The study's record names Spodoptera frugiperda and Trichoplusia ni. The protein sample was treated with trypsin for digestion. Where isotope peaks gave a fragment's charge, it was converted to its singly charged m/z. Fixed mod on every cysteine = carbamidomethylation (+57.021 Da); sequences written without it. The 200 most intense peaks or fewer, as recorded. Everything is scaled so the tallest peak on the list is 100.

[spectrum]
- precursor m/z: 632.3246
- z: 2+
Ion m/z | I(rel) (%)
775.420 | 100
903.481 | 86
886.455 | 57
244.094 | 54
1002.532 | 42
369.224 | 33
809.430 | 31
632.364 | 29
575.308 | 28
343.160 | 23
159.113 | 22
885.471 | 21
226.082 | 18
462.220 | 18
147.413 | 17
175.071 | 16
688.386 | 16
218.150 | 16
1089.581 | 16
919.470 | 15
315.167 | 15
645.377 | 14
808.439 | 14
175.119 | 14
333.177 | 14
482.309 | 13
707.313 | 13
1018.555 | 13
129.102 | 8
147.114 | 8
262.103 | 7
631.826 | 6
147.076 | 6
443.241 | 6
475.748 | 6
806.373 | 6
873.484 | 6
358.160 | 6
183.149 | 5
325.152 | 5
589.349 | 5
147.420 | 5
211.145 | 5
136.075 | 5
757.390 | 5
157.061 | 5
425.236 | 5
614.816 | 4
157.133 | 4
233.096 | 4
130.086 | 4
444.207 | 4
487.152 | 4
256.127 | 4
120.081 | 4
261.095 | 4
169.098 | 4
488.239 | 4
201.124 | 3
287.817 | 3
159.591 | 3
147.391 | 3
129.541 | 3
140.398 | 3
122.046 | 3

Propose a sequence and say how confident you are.
SSSVQSLLEDAK, very high

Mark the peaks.
- y1, 147.114
- y2, 218.150
- y3, 333.177
- y4, 462.220
- y5, 575.308
- y6, 688.386
- y7, 775.420
- y8, 903.481
- y10, 1089.581
- b2, 175.071
- b3, 262.103
- y1-H2O, 129.102
- y1-NH3, 130.086
- y2-NH3, 201.124
- y3-H2O, 315.167
- y4-H2O, 444.207
- y8-H2O, 885.471
- y8-NH3, 886.455
- y8-H2O²⁺, 443.241
- b2-H2O, 157.061
- b3-H2O, 244.094
- b4-H2O, 343.160
- a2, 147.076
- int(LED), 358.160

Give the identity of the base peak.
That peak, m/z 775.420, is y7: the last 7 residues (SLLEDAK), charge 1+.

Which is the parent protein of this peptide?
LOW QUALITY PROTEIN: supervillin (LOC118272387, A0A9R0ETN1, Spodoptera frugiperda), residues 102 to 113; the same sequence is also encoded elsewhere (other genes: 2).